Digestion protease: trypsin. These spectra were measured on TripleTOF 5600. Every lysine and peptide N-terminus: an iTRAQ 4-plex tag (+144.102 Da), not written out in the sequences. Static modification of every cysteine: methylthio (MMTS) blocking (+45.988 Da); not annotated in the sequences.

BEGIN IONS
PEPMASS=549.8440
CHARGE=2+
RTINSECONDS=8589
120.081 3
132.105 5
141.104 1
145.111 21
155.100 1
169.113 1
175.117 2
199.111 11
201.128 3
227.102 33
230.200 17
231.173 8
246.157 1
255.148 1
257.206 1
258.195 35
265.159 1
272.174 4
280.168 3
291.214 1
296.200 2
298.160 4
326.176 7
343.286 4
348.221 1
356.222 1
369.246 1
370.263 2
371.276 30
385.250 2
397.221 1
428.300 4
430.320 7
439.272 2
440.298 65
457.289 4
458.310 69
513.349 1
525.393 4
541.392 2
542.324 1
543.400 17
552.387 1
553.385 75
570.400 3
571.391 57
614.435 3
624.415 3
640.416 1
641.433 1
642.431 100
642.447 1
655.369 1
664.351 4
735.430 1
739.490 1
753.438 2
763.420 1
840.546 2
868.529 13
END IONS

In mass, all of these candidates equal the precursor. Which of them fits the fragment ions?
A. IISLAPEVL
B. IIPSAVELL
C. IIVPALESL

A, which is IISLAPEVL. Matches among the b and y ions: 9 for A, 3 for B and 3 for C.

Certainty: 0.99
Peak labels: y1 (132.105), whole tag (145.111), int(PE-CO) (199.111), int(PE) (227.102), a1 (230.200), y2 (231.173), b1 (258.195), a2 (343.286), b2 (371.276), a3 (430.320), b3-H2O (440.298), b3 (458.310), a4 (543.400), b4-H2O (553.385), b4 (571.391), a5 (614.435), b5-H2O (624.415), b5 (642.431), b6 (739.490), b7 (868.529)